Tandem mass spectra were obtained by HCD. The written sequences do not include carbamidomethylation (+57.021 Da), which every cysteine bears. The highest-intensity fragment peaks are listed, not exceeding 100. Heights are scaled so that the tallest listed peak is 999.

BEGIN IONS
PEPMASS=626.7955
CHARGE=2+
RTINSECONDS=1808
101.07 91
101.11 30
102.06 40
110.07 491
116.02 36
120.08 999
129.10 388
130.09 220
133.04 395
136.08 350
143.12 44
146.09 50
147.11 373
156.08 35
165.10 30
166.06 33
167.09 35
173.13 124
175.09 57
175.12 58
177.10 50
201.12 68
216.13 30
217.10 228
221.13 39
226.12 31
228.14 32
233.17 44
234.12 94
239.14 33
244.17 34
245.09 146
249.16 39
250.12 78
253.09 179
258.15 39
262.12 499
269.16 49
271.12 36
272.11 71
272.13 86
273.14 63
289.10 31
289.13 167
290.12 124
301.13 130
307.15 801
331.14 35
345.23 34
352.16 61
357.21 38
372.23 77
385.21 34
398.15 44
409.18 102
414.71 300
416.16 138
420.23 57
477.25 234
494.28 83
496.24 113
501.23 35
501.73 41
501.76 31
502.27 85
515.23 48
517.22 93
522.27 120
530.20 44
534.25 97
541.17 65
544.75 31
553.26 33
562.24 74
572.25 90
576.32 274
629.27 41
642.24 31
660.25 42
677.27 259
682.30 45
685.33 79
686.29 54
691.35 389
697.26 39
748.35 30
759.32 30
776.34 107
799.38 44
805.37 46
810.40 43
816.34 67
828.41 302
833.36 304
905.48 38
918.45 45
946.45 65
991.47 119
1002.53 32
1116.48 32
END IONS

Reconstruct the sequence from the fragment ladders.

The precursor appears at m/z 626.7955 with charge 2+; its neutral mass is 1251.576 Da.

The y-ion series, read from the C-terminus, with a start of 19.018 (water plus a proton):
y1 147.11: +128.09 = K
y2 307.15: +160.04 = C(+57.02)
y3 420.23: +113.08 = L/I
y4 477.25: +57.02 = G
y5 576.32: +99.07 = V
y6 691.35: +115.03 = D
y7 828.41: +137.06 = H
y8 991.47: +163.06 = Y
Taking the last y ion from MH+ leaves 261.11 = a mass that would fit F + N

For the b series, read from the N-terminus and start from a proton (1.007):
b2 262.12: +261.11 = a mass that would fit F + N
b4 562.24: +300.12 = a mass that would fit H + Y, or N + W
b5 677.27: +115.03 = D
b6 776.34: +99.07 = V
b7 833.36: +57.02 = G
b8 946.45: +113.09 = L/I
From the last b ion to the whole peptide (MH+, less water): 288.12 = a mass that would fit C(+57.02) + K

Together the steps give [261.11]YHDVGLCK, with each open stretch written as its mass. L stands for leucine or isoleucine, which have the same mass.

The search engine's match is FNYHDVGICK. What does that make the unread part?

FN accounts for the 261.11 gap (calc. 261.111).
Calculated mass 1251.571 Da; observed 1251.576 Da.

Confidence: very high
Peaks accounted for:
101.11,imm(K)
110.07,imm(H)
120.08,imm(F)
129.10,y1-H2O
130.09,y1-NH3
133.04,imm(C(cam))
136.08,imm(Y)
147.11,y1
234.12,a2
245.09,b2-NH3
253.09,internal-HD
262.12,b2
272.13,internal-DVG
273.14,internal-YH-CO
289.13,y2-H2O
290.12,y2-NH3
301.13,internal-YH
307.15,y2
331.14,internal-GIC
352.16,internal-HDV
385.21,internal-DVGI
409.18,internal-HDVG
414.71,y7²⁺
416.16,internal-YHD
420.23,y3
477.25,y4
496.24,y8²⁺
515.23,internal-YHDV
530.20,internal-NYHD
534.25,a4
544.75,y9-NH3²⁺
553.26,y9²⁺
562.24,b4
576.32,y5
660.25,b5-NH3
677.27,b5
691.35,y6
748.35,a6
759.32,b6-NH3
776.34,b6
805.37,a7
810.40,y7-H2O
816.34,b7-NH3
828.41,y7
833.36,b7
918.45,a8
946.45,b8
991.47,y8